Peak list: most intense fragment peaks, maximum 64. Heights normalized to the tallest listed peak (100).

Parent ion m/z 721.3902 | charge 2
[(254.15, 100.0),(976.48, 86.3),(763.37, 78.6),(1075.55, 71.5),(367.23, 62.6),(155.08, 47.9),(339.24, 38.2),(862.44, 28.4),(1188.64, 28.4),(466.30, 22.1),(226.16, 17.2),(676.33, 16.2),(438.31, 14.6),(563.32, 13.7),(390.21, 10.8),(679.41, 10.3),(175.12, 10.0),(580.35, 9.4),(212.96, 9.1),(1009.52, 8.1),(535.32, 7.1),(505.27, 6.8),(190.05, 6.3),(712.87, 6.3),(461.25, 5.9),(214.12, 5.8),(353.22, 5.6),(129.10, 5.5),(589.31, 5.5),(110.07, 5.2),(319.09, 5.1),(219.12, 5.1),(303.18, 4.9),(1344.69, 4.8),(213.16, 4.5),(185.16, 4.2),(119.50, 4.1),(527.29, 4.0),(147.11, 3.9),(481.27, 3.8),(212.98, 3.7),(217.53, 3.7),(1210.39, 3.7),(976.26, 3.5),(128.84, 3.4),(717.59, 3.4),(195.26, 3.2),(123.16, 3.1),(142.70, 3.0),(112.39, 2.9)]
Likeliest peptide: PGVIVNVSSQASQR (very strong, 99%)
Elemental formula: C60H104N20O21; Error: -1.8 ppm; Intensity explained: 86%; Bond coverage: 12 of 13; Species: Bos taurus; Observed mass: 1440.766 Da; Cleavage: one end was not made by the enzyme
Fragment matches: y1 = 175.12; y2 = 303.18; y3 = 390.21; y4 = 461.25; y5 = 589.31; y6 = 676.33; y7 = 763.37; y8 = 862.44; y9 = 976.48; y10 = 1075.55; y11 = 1188.64; b2 = 155.08; b3 = 254.15; b4 = 367.23; b5 = 466.30; b6 = 580.35; b7 = 679.41; b6-17 = 563.32; a3 = 226.16; a4 = 339.24; a5 = 438.31; p-17^2 = 712.87; internal VI-28 = 185.16; internal VI = 213.16; internal VN = 214.12

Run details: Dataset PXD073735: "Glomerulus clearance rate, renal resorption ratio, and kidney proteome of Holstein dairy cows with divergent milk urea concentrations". Species of origin: Bos taurus. Conditions of this sample: strain: German Holstein; material: kidney cortex and medulla; medium: total mixed ration, 15% crude protein. Proteins were cut into peptides with trypsin. MS used: Q Exactive HF.